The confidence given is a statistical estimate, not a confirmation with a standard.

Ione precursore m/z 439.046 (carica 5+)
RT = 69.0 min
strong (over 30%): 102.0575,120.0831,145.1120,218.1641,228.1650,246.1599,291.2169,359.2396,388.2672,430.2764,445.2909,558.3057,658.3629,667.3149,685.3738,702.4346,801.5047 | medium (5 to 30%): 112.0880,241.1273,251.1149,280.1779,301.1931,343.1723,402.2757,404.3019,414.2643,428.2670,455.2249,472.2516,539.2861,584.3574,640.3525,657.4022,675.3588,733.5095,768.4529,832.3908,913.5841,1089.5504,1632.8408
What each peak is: [(112.0880, "immonium R-NH3"), (120.0831, "immonium F"), (218.1641, "a1"), (246.1599, "b1"), (291.2169, "y1"), (301.1931, "y4²⁺"), (343.1723, "int(GER)"), (359.2396, "b2"), (388.2672, "y2"), (402.2757, "a3"), (428.2670, "y3-NH3"), (430.2764, "b3"), (445.2909, "y3"), (584.3574, "y4-NH3"), (702.4346, "y5"), (801.5047, "y6")]
Possible identities: {"[+144.1021]-TLAEGERVNFEVTRGPK[+144.1021]": "very high"}
Mods: an iTRAQ 4-plex tag on the N-terminus and an iTRAQ 4-plex tag on K17; Elemental formula: C90[13C]6H159N27[15N]2O29; Calculated monoisotopic mass: 2190.2001 Da; Share of listed intensity explained: 57%; Bonds covered: 9 of 16; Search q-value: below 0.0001; Protein's organism: Acidithiobacillus ferrooxidans; Neutral mass: 2190.194 Da

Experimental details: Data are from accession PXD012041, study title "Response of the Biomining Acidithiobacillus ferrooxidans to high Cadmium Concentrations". Sampled organism(s): Acidithiobacillus ferrooxidans ATCC 53993. The sample: strain: ATCC 53993; material: cells; itraq mix: control (114), adapted to 100 mM CdSO4 (115), 60 min shock in 75 mM CdSO4 (116). Digestion protease: trypsin. Recorded on TripleTOF 5600.